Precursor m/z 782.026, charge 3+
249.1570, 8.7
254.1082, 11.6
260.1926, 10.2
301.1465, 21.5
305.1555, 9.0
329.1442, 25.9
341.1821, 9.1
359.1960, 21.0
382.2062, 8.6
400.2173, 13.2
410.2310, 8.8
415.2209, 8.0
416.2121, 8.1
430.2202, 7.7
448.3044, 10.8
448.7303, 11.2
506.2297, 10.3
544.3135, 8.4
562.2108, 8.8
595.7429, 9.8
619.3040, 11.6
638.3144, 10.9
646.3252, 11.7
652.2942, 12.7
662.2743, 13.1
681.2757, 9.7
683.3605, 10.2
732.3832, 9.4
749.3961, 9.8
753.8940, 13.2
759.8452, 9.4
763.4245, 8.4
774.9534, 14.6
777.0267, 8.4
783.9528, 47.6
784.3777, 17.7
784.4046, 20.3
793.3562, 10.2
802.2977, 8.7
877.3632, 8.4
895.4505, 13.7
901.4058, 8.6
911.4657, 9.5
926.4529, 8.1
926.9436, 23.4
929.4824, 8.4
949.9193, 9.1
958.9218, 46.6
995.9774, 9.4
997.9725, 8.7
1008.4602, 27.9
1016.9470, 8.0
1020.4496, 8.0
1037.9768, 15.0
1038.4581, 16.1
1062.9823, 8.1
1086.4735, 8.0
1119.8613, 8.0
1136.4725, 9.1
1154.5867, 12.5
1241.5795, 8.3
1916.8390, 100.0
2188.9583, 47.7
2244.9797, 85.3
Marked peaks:
mz,ion
359.1960,y3
506.2297,y4
619.3040,y5
895.4505,y7
1154.5867,y10
646.3252,y11^2
901.4058,y15^2
1916.8390,y16
958.9218,y16^2
1008.4602,y17^2
2244.9797,y20
329.1442,b4
595.7429,b11^2
341.1821,y3-H2O
949.9193,y16-H2O^2
Proposed sequence: VGDGVDYTMDHSTAIYLM[Oxidation]DPK [99%]
Elemental formula: C101H154N24O36S2
Theoretical neutral mass: 2343.0399 Da
Taxon: Caulobacter vibrioides
Residues whose order the peaks leave open: G2-G4, Y7-D10, S12-A14, I15-Y16, D19-K21

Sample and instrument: Species of origin: Caulobacter vibrioides NA1000. Experimental condition: strain: NA1000; material: whole cells. Digestion of the proteins employed trypsin. Which instrument? timsTOF Pro.